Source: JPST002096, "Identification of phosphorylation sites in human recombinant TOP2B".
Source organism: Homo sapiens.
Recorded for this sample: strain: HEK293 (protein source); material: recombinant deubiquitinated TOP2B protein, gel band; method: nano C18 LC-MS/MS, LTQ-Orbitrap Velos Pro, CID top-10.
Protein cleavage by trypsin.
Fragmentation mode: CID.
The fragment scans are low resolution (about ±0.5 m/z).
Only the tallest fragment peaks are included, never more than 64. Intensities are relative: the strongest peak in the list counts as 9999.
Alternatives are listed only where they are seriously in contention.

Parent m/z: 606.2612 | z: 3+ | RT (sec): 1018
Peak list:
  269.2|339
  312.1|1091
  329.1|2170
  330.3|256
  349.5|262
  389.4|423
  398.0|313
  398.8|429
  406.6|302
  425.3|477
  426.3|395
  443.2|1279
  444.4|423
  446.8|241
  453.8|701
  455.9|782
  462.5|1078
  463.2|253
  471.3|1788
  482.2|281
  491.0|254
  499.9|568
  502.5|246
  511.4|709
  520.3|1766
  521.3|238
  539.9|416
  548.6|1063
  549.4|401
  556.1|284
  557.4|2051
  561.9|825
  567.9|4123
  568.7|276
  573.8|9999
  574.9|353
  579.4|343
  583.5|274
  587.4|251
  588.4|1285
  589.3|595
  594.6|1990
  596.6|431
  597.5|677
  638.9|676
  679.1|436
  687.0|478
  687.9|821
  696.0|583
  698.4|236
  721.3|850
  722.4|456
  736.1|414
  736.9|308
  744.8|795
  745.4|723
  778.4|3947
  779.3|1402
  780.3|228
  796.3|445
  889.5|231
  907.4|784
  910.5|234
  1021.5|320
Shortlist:
1. RKAS(ph)GSENEGDYNPGR (0.90)
2. RKASGS(ph)ENEGDYNPGR (0.05)
Monoisotopic mass: 1815.7537 Da | Precursor mass error: +4.4 ppm | Explained intensity: 53% | Bond coverage: 6 of 15 | Precursor neutral mass: 1815.762 Da
Annotated peaks, assuming the first: precursor-H3PO4³⁺ 573.8; y7 778.4; y3 329.1; b11-H3PO4²⁺ 557.4; b9-H3PO4²⁺ 471.3; b9²⁺ 520.3; y4 443.2; y3-NH3 312.1; y6 721.3; b12²⁺ 687.9; y8 907.4; b13-H3PO4²⁺ 696.0; b10-H3PO4²⁺ 499.9; y6 13C 722.4; b7 796.3; y4 13C 444.4; y9 1021.5; b5-H3PO4 482.2; b7-H3PO4 698.4; b8 910.5